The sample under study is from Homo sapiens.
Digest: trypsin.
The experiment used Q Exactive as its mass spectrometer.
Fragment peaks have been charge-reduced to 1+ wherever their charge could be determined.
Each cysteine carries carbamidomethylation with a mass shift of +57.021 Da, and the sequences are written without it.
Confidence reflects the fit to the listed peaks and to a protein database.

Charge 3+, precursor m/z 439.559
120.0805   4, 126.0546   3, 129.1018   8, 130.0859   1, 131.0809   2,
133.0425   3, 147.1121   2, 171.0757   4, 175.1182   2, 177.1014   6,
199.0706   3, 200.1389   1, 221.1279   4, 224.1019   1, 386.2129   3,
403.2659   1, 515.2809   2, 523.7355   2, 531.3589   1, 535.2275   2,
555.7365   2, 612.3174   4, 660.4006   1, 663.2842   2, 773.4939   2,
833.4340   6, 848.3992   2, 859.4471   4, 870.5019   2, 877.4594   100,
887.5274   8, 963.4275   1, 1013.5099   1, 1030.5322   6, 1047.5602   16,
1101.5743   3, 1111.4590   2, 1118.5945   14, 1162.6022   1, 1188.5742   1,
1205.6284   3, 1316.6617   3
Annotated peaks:
129.1018	y1-H2O
130.0859	y1-NH3
133.0425	imm(C(cam))
147.1121	y1
171.0757	a2
199.0706	b2
403.2659	y3
515.2809	y8-H2O++
531.3589	y4
660.4006	y5
870.5019	y7-NH3
887.5274	y7
1030.5322	y8-NH3
1047.5602	y8
1101.5743	y9-NH3
1118.5945	y9
1205.6284	y10
1316.6617	parent
Leading candidate: [Gln->pyro-Glu]-QSACNLEKKQK (99%)
Modifications: cyclisation to pyroglutamate on the N-terminus
Elemental formula: C54H93N17O19S
Theoretical neutral mass: 1315.6554 Da
Intensity explained: 35%
Backbone bonds with an ion: 8 of 10
Taxon: Homo sapiens
Precursor neutral mass: 1315.655 Da
Order taken from the database: N5-L6, K9-Q10